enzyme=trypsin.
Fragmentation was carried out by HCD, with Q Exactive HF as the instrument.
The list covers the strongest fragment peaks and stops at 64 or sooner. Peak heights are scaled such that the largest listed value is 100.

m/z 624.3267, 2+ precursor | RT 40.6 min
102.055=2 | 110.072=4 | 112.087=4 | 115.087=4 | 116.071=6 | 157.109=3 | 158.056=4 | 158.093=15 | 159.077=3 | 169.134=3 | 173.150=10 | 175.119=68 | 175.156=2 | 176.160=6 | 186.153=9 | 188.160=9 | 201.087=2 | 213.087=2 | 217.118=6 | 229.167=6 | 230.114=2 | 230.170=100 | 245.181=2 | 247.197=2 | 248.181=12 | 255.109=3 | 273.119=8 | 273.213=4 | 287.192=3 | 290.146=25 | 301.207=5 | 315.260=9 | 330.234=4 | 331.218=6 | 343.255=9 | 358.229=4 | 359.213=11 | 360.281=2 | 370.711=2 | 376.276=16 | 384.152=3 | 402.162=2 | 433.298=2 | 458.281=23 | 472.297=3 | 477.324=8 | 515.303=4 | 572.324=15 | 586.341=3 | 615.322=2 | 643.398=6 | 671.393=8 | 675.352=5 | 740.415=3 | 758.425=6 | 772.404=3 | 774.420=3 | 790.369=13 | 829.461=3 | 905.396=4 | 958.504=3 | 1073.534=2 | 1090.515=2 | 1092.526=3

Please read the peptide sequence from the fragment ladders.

Precursor neutral mass is 1246.639 Da (m/z 624.3267, charge state 2+).

Here is the y series, read from the C-terminus and starting from water plus a proton (19.018):
y1 175.119: +156.101 = R
y2 290.146: +115.027 = D
y ion 790.369: +500.223 = a gap that this step does not resolve
y ion 905.396: +115.027 = D
From the last y ion to the whole peptide (MH+): 342.25 = L/I with the terminal +229.16

b ions, from the N-terminus, starting at a proton (1.007):
b1 343.255: +342.248 = L/I with the terminal +229.16
b2 458.281: +115.026 = D
b3 515.303: +57.022 = G
b4 572.324: +57.021 = G
b5 671.393: +99.069 = V
b6 758.425: +87.032 = S
b7 829.461: +71.036 = A
b8 958.504: +129.043 = E
b9 1073.534: +115.030 = D
Step from the final b ion to the whole peptide (MH+ - H2O): 156.10 = R

For the matched peptide, [+229.1629]-LDGGVSAEDR, the calculated mass is 1246.636 Da. Telling L from I takes more than these masses.

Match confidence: confident, 99%
Interpreted peaks:
| m/z | ion |
|---|---|
| 102.055 | E immonium |
| 112.087 | R-NH3 immonium |
| 157.109 | y1-H2O |
| 158.093 | y1-NH3 |
| 159.077 | int(SA) |
| 175.119 | y1 |
| 201.087 | int(AE) |
| 230.170 | whole tag |
| 273.119 | y2-NH3 |
| 290.146 | y2 |
| 315.260 | a1 |
| 343.255 | b1 |
| 402.162 | y3-NH3 |
| 458.281 | b2 |
| 515.303 | b3 |
| 572.324 | b4 |
| 615.322 | precursor-H2O++ |
| 643.398 | a5 |
| 671.393 | b5 |
| 740.415 | b6-H2O |
| 758.425 | b6 |
| 790.369 | y8 |
| 829.461 | b7 |
| 905.396 | y9 |
| 958.504 | b8 |
| 1073.534 | b9 |